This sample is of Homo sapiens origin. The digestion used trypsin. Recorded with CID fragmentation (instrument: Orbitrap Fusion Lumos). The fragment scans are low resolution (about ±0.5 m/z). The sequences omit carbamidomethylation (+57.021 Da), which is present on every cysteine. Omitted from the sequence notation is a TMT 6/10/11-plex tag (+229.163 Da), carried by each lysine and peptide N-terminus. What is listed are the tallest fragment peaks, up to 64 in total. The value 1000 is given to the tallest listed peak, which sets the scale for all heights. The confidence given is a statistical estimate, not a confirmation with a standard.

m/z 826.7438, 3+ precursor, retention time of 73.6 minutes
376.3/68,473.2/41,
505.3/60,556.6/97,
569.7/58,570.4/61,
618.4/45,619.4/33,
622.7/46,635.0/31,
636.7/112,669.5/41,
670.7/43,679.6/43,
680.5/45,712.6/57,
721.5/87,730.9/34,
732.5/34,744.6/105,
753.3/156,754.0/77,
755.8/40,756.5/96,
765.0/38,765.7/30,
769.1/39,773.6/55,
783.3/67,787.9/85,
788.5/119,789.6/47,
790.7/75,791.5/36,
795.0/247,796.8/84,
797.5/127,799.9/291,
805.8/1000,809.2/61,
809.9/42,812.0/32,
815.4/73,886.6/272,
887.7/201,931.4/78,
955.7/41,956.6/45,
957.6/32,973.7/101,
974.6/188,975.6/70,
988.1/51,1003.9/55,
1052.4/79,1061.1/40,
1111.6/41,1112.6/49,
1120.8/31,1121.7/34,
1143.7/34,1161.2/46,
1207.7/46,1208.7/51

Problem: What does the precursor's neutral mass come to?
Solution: Multiplying (m/z − 1.00728) by 3 gives a neutral mass of 2477.210 Da.

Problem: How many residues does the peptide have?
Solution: Number of residues: 18.

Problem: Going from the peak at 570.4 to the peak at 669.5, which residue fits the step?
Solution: With a residue mass of 99.1, valine (V) matches the gap of 99.1.

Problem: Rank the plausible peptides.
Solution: {"ENPVGTFHCSM[+15.9949]SPGNLEK": 0.99}

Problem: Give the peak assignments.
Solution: 376.3 y1 +K, 505.3 y2 +E, 618.4 y3 +L, 732.5 y4 +N, 886.6 y6 +PG, 973.7 y7 +S, 1120.8 y8 +M[+15.9949], 1207.7 y9 +S, 473.2 b2 +EN, 570.4 b3 +P, 669.5 b4 +V, 974.6 b7 +GTF, 1111.6 b8 +H, 556.6 b8^2, 636.7 b9^2 +C, 796.8 b12^2 +SM[+15.9949]S, 787.9 b12-H2O^2, 753.3 y11^2 or b11^2, 975.6 b7 isotope